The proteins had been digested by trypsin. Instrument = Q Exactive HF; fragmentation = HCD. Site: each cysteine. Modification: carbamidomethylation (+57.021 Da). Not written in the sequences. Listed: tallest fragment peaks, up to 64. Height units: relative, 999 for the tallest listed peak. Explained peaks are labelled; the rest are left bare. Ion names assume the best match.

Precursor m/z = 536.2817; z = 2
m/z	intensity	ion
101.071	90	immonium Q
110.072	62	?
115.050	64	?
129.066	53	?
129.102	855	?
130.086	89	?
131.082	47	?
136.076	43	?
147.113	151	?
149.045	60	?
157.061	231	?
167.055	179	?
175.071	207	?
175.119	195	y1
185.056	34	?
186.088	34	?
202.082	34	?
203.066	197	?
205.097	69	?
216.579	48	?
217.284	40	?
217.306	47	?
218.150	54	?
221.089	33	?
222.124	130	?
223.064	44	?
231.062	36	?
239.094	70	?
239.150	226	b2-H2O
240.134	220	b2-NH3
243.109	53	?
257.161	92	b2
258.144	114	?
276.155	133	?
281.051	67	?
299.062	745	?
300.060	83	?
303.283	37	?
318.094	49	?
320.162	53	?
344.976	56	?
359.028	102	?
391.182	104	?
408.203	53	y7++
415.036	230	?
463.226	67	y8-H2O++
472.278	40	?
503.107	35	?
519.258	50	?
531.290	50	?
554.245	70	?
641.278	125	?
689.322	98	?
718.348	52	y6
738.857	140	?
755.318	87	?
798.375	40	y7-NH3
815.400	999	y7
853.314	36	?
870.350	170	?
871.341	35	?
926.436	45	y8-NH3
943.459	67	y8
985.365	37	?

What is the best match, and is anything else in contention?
{"KQPSNNLDR": 0.99}
Another precursor seems to contribute: SDDNSYDEK (2+), giving 147.113 -> y1, 203.066 -> b2, 276.155 -> y2, 318.094 -> b3, 391.182 -> y3, 554.245 -> y4, 641.278 -> y5, 755.318 -> y6, 870.350 -> y7